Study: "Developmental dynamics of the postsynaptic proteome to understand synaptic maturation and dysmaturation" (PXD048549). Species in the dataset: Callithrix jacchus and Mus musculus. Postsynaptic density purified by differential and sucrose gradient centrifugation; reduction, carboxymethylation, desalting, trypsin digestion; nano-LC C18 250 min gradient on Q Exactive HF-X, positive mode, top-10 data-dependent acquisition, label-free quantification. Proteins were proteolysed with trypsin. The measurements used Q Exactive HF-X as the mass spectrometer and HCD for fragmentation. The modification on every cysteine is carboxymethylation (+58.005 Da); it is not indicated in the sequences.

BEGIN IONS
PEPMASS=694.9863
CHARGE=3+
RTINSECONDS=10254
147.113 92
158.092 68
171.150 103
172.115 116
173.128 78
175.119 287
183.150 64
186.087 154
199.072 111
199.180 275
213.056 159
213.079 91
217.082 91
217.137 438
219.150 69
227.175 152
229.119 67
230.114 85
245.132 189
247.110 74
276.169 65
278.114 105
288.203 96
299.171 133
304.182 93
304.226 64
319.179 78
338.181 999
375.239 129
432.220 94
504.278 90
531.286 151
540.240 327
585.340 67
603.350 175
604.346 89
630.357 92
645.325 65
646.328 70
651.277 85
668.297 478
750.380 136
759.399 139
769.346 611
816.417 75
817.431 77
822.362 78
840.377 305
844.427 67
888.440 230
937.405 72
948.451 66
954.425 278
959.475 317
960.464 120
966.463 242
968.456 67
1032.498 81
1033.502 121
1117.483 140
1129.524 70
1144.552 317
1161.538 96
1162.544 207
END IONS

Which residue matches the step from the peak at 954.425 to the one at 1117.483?
Gap: 163.058 | Match: tyrosine (Y) | Residue mass: 163.063

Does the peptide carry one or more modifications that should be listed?
Yes, it bears oxidation on M6.

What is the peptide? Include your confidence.
#1 KFVEVM[Oxidation]SEYNATQSDYR - 99%

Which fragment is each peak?
- 175.119: y1
- 338.181: y2
- 540.240: y4
- 668.297: y5
- 769.346: y6
- 840.377: y7
- 954.425: y8
- 1117.483: y9
- 276.169: b2
- 375.239: b3
- 504.278: b4
- 603.350: b5
- 750.380: b6
- 966.463: b8
- 1129.524: b9
- 158.092: y1-NH3
- 651.277: y5-NH3
- 822.362: y7-H2O
- 937.405: y8-NH3
- 585.340: b5-H2O
- 948.451: b8-H2O
- 186.087: NA internal
- 199.072: SE-H2O internal
- 217.082: SE internal
- 229.119: VE internal
- 230.114: TQ internal
- 247.110: VM[Oxidation] internal
- 278.114: YN internal

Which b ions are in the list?
b2, b3, b4, b5, b6, b8 and b9.

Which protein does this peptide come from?
Syntaxin-1A (Stx1a, O35526, Mus musculus), residues 126 to 142 (shared; other genes: 1).

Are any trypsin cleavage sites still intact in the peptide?
The number of missed sites is 1: after K1.